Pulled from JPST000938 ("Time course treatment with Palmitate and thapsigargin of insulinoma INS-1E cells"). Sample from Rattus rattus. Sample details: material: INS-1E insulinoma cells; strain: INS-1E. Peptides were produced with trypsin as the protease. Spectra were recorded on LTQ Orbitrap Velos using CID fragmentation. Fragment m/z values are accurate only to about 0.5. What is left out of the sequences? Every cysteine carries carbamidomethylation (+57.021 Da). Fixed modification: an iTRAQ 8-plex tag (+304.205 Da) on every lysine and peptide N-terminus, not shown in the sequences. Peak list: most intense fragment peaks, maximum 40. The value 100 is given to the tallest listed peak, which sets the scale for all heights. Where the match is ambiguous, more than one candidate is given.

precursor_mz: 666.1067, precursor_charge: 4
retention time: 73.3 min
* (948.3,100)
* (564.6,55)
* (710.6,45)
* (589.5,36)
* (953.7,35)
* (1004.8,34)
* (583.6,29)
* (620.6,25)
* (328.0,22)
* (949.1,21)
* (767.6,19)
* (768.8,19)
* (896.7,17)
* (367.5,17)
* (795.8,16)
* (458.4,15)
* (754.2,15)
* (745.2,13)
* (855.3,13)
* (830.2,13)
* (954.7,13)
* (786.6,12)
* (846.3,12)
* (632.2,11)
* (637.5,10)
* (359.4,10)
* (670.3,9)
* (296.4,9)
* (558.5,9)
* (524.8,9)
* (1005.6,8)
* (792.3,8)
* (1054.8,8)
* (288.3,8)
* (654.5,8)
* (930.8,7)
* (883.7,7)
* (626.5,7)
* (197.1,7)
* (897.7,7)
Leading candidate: SHELSDFGLESTTGEIPVVAIR
Certainty: 0.99
Modified residues: only the fixed ones
Chemical formula: C110[13C]7H189N30[15N]O39
Calculated mass: 2660.3964 Da
Precursor mass error: +0.5 ppm
Backbone bonds with an ion: 11 of 21
Protein match: Protein disulfide-isomerase A3 (Pdia3, P11598)
Precursor neutral mass: 2660.398 Da
Cleavage: one end was not made by the enzyme
Order not shown by the fragments: S1-G8, L9-E10, P17-V18, I21-R22
Interpreted peaks: y2 +IR (288.3) | y3 +A (359.4) | y4 +V (458.4) | y6 +PV (654.5) | y6++ (328.0) | y7 +I (767.6) | y8 +E (896.7) | y9 +G (953.7) | y10 +T (1054.8) | b8++ (589.5) | b10++ +LE (710.6) | b11++ +S (754.2) | b13++ +TT (855.3) | b14++ +G (883.7) | b15++ +E (948.3) | b16++ +I (1004.8) | y6-NH3 (637.5) | b11-H2O++ (745.2) | b13-H2O++ (846.3) | y8 M+1 (897.7) | y9 M+1 (954.7)